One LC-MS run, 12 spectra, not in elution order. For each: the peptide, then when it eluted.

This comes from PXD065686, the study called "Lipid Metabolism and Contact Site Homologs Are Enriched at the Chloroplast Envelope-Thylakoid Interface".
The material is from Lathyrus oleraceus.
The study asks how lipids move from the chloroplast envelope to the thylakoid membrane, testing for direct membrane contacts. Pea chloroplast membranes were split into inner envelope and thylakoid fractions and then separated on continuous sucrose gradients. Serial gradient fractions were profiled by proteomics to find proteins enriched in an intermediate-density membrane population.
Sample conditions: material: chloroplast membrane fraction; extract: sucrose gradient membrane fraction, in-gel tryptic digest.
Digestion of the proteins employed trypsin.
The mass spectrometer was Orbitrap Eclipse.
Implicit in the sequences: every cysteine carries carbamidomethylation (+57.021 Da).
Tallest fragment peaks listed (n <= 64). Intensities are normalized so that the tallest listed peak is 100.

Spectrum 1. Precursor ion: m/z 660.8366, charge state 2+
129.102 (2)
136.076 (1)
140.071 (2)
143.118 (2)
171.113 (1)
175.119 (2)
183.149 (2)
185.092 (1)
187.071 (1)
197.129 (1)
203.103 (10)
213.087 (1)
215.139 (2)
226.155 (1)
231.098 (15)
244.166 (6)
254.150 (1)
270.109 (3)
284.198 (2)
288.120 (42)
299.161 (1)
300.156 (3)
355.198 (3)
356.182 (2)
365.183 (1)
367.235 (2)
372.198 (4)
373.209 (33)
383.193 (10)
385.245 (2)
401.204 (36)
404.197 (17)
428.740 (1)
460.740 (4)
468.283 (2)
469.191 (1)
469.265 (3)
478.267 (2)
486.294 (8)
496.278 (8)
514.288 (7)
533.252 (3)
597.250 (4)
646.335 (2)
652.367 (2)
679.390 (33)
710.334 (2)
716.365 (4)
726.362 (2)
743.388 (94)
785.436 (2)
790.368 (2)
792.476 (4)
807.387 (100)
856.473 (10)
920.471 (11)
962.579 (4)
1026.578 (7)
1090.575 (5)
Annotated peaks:
143.118,internal-GL-CO
171.113,internal-GL
175.119,y1
187.071,internal-EG
203.103,a2
213.087,b2-H2O
231.098,b2
270.109,b3-H2O
284.198,internal-GLI
288.120,b3
300.156,internal-EGL
372.198,y6-CH4SO++
373.209,a4
383.193,b4-H2O
401.204,b4
404.197,y6++
428.740,y7-CH4SO++
460.740,y7++
469.191,y3
486.294,a5
496.278,b5-H2O
514.288,b5
533.252,y4-CH4SO
597.250,y4
646.335,y5-CH4SO
710.334,y5
743.388,y6-CH4SO
790.368,y6-NH3
807.387,y6
856.473,y7-CH4SO
920.471,y7
1026.578,y9-CH4SO
1090.575,y9
Best candidate: TEGLIPIQM[+15.9949]M[+15.9949]R (0.99)
tR = 54.1 min

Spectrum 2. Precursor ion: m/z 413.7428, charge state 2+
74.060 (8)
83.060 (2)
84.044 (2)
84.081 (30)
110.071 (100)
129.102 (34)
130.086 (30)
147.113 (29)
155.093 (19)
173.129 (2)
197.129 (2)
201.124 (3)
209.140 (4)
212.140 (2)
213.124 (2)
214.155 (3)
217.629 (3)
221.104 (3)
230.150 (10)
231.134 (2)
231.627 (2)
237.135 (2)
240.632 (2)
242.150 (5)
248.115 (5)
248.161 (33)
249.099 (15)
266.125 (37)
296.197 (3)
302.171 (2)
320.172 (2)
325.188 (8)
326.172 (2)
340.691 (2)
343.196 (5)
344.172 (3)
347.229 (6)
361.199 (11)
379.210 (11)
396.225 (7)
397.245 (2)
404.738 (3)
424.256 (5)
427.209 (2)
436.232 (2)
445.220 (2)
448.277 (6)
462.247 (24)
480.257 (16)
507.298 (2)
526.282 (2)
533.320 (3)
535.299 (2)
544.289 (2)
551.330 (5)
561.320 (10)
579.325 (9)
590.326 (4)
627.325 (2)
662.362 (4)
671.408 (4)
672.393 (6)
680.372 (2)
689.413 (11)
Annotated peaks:
74.060,T immonium
84.044,Q-NH3 immonium
84.081,K-NH3 immonium
110.071,H immonium
129.102,y1-H2O
130.086,y1-NH3
147.113,y1
173.129,internal-TV-CO
201.124,internal-TV
214.155,internal-QL-CO
230.150,y2-H2O
231.134,y2-NH3
231.627,b4-H2O++
240.632,b4++
242.150,internal-QL
248.115,b2-H2O
248.161,y2
249.099,b2-NH3
266.125,b2
302.171,internal-TVT
325.188,internal-QLT-H2O
340.691,b6++
343.196,internal-QLT
347.229,y3
361.199,b3-H2O
379.210,b3
404.738,prec-H2O++
448.277,y4
462.247,b4-H2O
480.257,b4
551.330,a5
561.320,b5-H2O
579.325,b5
662.362,b6-H2O
671.408,y6-H2O
672.393,y6-NH3
680.372,b6
689.413,y6
Best candidate: HQLTVTK (0.99)
tR = 12.7 min

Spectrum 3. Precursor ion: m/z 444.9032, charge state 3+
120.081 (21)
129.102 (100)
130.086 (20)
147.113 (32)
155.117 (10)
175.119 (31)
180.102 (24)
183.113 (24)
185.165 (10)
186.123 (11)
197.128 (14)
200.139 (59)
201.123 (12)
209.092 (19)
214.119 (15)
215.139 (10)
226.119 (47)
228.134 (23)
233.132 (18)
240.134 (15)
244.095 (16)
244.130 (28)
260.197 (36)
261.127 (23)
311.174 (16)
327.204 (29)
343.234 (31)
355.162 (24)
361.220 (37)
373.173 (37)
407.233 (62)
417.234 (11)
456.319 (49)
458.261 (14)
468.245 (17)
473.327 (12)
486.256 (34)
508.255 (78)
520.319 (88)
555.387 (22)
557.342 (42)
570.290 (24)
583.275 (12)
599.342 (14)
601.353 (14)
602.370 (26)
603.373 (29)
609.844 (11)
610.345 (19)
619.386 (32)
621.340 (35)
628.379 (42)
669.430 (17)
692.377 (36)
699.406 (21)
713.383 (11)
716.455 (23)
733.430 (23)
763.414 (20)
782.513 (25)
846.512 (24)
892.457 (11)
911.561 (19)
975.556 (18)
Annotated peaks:
175.119,y1
200.139,a2
228.134,b2
311.174,y5++
327.204,b3
361.220,y3
508.255,y4
557.342,y5-CH4SO
570.290,b5
621.340,y5
628.379,y6-CH4SO
692.377,y6
763.414,y7
892.457,y8
Best candidate: NLVNEAAIM[+15.9949]SVR (0.99)
Another precursor seems to contribute: IDKELNVIM[+15.9949]IK [z=3] - y1 147.113, y2 260.197, y3 407.233, b4 486.256, y4 520.319, b5 599.342, y5 619.386, b6 713.383, y6 733.430, y7 846.512, y8 975.556
tR = 55.6 min

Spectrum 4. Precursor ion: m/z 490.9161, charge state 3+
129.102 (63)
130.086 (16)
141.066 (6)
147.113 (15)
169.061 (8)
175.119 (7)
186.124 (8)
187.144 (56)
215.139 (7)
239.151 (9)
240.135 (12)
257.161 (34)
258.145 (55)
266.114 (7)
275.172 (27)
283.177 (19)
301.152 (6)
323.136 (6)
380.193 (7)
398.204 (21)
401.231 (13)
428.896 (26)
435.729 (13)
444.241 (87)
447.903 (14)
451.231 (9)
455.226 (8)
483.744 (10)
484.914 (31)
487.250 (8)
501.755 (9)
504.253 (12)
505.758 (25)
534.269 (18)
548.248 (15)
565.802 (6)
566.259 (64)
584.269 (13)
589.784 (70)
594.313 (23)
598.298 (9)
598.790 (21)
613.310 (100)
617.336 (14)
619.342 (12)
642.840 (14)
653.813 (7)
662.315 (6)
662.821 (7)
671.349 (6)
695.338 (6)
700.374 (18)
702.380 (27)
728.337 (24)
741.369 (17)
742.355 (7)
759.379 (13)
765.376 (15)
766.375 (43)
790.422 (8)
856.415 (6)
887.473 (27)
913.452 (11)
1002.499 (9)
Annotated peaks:
129.102,y1-H2O
130.086,y1-NH3
147.113,y1
169.061,b2-H2O
186.124,internal-GK
257.161,y2-H2O
258.145,y2-NH3
266.114,b3-H2O
275.172,y2
283.177,internal-PGK
301.152,internal-GKD
323.136,b4-H2O
398.204,internal-PGKD
401.231,internal-PFR
428.896,y11+++
435.729,y7-NH3++
444.241,y7++
447.903,y12+++
451.231,b5-H2O
483.744,b9-H2O++
484.914,prec-H2O+++
487.250,y4
501.755,y8++
565.802,y9++
566.259,b6-H2O
584.269,b6
589.784,b11-H2O++
594.313,y10++
598.790,b11++
613.310,internal-PFRPD
642.840,y11++
653.813,b12-H2O++
662.821,b12++
671.349,y12++
741.369,internal-PFRPDQ
790.422,y6
887.473,y7
1002.499,y8
Best candidate: EGPGKDPFRPDQK (0.99)
tR = 17.2 min

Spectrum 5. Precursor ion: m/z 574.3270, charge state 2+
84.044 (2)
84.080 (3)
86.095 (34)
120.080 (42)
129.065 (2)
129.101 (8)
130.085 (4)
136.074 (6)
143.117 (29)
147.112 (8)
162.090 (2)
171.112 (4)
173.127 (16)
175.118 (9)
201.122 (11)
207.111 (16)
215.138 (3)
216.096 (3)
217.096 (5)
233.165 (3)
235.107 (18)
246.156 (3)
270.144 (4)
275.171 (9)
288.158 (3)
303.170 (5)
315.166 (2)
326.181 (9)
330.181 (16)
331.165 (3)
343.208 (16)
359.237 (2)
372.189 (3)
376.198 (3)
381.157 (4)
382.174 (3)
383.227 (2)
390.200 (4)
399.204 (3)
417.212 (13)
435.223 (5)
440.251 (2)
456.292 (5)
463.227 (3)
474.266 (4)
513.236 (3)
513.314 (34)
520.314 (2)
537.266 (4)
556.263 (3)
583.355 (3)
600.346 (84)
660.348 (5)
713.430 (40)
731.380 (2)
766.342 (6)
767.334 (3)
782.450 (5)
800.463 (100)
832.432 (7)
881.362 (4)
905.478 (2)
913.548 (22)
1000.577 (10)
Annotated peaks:
86.095,L/I immonium
120.080,F immonium
143.117,internal-GL-CO
171.112,internal-GL
173.127,internal-SI-CO
175.118,y1
201.122,internal-SI
207.111,a2
217.096,b2-H2O
235.107,b2
246.156,y2
326.181,y3-NH3
330.181,b3-H2O
343.208,y3
417.212,b4-H2O
435.223,b4
456.292,y4
513.314,y5
600.346,y6
713.430,y7
782.450,y8-H2O
800.463,y8
913.548,y9
1000.577,y10
Best candidate: FSISLSGLPAR (0.99)
tR = 79.3 min

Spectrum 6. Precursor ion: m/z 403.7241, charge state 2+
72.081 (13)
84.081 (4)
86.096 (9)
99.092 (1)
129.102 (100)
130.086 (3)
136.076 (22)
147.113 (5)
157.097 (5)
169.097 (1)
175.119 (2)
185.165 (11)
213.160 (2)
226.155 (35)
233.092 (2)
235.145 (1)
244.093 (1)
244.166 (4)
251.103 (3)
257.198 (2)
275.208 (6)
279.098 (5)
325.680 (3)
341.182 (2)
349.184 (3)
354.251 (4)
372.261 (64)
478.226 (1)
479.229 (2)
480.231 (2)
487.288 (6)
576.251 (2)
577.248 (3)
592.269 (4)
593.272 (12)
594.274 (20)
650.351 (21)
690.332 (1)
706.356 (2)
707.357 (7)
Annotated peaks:
72.081,V immonium
84.081,K-NH3 immonium
129.102,a2
130.086,y1-NH3
136.076,Y immonium
147.113,y1
157.097,b2
226.155,internal-PK
235.145,y4-H2O++
251.103,internal-YD-CO
257.198,y2-H2O
275.208,y2
279.098,internal-YD
325.680,y5++
341.182,internal-DPK
354.251,y3-H2O
372.261,y3
487.288,y4
650.351,y5
Best candidate: GVYDPKK (0.99)
tR = 12.1 min

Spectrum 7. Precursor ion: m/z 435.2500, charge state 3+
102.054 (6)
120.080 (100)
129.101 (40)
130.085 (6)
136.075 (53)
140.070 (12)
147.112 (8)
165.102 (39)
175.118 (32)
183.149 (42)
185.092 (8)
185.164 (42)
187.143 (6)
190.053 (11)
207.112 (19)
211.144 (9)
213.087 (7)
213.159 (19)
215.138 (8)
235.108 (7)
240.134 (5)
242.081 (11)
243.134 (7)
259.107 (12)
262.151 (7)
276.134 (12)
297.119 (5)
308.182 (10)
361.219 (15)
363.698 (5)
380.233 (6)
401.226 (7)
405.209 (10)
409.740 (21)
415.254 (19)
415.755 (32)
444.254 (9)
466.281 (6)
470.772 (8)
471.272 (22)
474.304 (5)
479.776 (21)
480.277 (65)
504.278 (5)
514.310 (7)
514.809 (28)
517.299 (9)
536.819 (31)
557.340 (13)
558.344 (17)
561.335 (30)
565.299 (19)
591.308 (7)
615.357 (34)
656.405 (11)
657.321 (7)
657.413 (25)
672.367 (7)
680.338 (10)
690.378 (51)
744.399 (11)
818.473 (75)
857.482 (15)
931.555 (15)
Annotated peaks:
102.054,E immonium
120.080,F immonium
175.118,y1
259.107,b2-NH3
262.151,y2
276.134,b2
361.219,y3
363.698,b6-NH3++
401.226,y7-NH3++
409.740,y7++
466.281,y8++
474.304,y4
514.809,y9++
561.335,y5
672.367,y6-H2O
690.378,y6
818.473,y7
931.555,y8
Best candidate: FQPIKESIVSR (0.99)
tR = 42.3 min

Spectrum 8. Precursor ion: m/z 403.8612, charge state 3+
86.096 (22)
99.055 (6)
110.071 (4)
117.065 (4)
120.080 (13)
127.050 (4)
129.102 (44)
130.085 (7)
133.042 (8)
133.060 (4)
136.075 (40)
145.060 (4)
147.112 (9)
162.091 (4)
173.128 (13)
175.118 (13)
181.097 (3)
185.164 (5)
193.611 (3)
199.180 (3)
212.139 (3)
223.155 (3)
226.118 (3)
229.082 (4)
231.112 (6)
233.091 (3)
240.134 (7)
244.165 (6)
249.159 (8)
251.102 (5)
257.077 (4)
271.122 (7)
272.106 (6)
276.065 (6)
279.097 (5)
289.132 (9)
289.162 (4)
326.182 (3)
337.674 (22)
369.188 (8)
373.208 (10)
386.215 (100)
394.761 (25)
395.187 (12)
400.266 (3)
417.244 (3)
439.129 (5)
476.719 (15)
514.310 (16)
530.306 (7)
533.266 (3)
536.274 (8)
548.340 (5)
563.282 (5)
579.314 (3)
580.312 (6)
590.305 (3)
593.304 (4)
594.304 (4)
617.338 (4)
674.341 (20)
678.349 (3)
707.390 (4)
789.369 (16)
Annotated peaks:
86.096,L/I immonium
117.065,a2
127.050,b2-H2O
133.042,C(cam) immonium
136.075,Y immonium
145.060,b2
175.118,y1
193.611,y4++
240.134,b3-H2O
251.102,internal-YD-CO
276.065,internal-DC
279.097,internal-YD
289.132,internal-CK
289.162,y3
337.674,y6++
369.188,y4-NH3
386.215,y4
395.187,y7++
439.129,internal-YDC
476.719,y8++
514.310,y5
533.266,y9++
674.341,y6
789.369,y7
Best candidate: GSLYDCKPGGR (0.99)
tR = 16.6 min

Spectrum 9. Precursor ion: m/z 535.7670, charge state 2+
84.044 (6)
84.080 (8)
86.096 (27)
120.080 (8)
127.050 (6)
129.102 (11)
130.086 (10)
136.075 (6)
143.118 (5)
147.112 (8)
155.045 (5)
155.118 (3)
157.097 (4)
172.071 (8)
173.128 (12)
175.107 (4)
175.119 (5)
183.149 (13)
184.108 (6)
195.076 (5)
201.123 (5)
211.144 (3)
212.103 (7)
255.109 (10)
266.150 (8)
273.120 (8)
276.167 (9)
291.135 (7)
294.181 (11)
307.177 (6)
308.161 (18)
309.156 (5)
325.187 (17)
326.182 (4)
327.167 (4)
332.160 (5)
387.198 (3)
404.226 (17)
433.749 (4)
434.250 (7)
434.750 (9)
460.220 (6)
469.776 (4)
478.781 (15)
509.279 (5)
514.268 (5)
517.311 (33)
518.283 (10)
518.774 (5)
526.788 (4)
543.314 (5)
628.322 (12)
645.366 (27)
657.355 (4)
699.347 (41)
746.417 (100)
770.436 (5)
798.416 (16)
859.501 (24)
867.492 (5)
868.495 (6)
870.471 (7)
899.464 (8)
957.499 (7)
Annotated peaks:
84.080,K-NH3 immonium
120.080,F immonium
129.102,y1-H2O
130.086,y1-NH3
136.075,Y immonium
147.112,y1
155.045,b2-NH3
172.071,b2
255.109,b3-H2O
273.120,b3
294.181,y2
514.268,y4
699.347,y6
798.416,y7
899.464,y8
Best candidate: GNTVANGYFK (0.99)
tR = 31.3 min

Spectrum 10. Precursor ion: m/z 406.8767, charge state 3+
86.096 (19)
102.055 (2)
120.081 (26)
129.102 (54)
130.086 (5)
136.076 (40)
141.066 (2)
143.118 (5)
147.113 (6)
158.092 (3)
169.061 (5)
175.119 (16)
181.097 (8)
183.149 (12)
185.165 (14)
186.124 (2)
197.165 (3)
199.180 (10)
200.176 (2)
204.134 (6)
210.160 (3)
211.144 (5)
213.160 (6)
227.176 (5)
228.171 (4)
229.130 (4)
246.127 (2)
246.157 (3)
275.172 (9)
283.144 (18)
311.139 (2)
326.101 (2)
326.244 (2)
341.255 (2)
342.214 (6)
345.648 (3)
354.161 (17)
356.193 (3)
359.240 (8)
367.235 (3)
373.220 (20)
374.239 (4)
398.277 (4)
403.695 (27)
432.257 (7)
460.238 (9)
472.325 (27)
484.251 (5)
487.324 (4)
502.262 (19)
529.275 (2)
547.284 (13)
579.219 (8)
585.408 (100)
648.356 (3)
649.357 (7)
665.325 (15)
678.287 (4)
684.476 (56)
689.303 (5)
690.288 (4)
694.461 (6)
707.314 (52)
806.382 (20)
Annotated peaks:
86.096,L/I immonium
102.055,a1
129.102,y1-H2O
130.086,y1-NH3
147.113,y1
169.061,b2-H2O
326.244,internal-LIV
345.648,y5-NH3++
354.161,y5++
403.695,y6++
432.257,y3
460.238,y7++
529.275,y4-H2O
547.284,y4
689.303,y5-H2O
690.288,y5-NH3
707.314,y5
806.382,y6
Best candidate: EGLIVCDREK (0.99)
Another precursor seems to contribute: KVIILAR [z=2] - y1 175.119, b2 228.171, y2 246.157, b3 341.255, y3 359.240, y4 472.325, y5 585.408, y6 684.476
tR = 22.2 min

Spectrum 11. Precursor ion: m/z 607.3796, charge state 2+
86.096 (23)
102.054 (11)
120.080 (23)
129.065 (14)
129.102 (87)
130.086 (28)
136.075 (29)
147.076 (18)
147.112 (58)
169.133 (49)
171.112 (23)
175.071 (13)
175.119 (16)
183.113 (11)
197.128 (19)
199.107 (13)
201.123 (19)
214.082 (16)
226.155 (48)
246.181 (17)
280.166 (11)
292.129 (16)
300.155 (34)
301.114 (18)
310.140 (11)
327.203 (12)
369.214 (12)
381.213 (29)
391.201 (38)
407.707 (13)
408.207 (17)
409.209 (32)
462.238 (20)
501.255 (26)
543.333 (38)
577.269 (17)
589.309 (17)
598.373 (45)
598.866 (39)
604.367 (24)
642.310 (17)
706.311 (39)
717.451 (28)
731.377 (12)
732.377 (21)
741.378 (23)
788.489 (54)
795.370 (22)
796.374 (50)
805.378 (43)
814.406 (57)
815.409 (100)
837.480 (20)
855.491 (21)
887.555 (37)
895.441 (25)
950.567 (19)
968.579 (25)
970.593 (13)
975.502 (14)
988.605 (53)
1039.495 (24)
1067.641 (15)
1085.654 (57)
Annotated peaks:
86.096,L/I immonium
129.102,y1-H2O
130.086,y1-NH3
147.112,y1
226.155,b2
246.181,y2
327.203,b3
369.214,internal-PTVA
543.333,y11++
598.373,prec-H2O++
598.866,prec-NH3++
604.367,y6
717.451,y7
788.489,y8
837.480,b9-H2O
855.491,b9
887.555,y9
950.567,b10-H2O
968.579,b10
970.593,y10-H2O
988.605,y10
1067.641,b11
1085.654,y11
Best candidate: KPTVAISASLVK (0.99)
tR = 42.9 min

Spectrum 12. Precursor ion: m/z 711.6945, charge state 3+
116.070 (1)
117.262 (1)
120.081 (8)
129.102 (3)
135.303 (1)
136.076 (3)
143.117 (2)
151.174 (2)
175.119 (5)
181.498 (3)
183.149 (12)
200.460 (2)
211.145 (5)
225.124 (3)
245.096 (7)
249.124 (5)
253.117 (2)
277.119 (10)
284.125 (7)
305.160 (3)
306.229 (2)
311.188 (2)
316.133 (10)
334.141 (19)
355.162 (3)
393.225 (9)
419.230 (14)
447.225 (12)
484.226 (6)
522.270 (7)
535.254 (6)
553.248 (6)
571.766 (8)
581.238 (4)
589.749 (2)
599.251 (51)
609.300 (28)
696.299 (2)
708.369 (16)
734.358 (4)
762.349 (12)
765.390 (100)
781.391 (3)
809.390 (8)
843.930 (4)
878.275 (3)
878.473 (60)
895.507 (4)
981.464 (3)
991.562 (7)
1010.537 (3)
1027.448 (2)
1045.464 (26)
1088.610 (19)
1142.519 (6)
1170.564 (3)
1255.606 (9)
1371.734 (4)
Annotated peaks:
120.081,F immonium
175.119,y1
183.149,internal-IP-CO
211.145,internal-IP
245.096,internal-PM[+15.9949]
249.124,a2
277.119,b2
284.125,internal-PAD
305.160,y2-NH3
316.133,b3-H2O
334.141,b3
355.162,internal-APAD
393.225,y3
419.230,a4
447.225,b4
484.226,internal-PM[+15.9949]APA
522.270,y4
599.251,internal-PM[+15.9949]APAD
609.300,y5
708.369,y6
734.358,a7
762.349,b7
765.390,y7
843.930,y16++
878.473,y8
981.464,b10-CH4SO
991.562,y9
1027.448,b10-H2O
1045.464,b10
1088.610,y10
1142.519,b11
1255.606,b12
1371.734,y13
Best candidate: FEGIPM[+15.9949]APADPILGVSEAFR (0.99)
tR = 104.7 min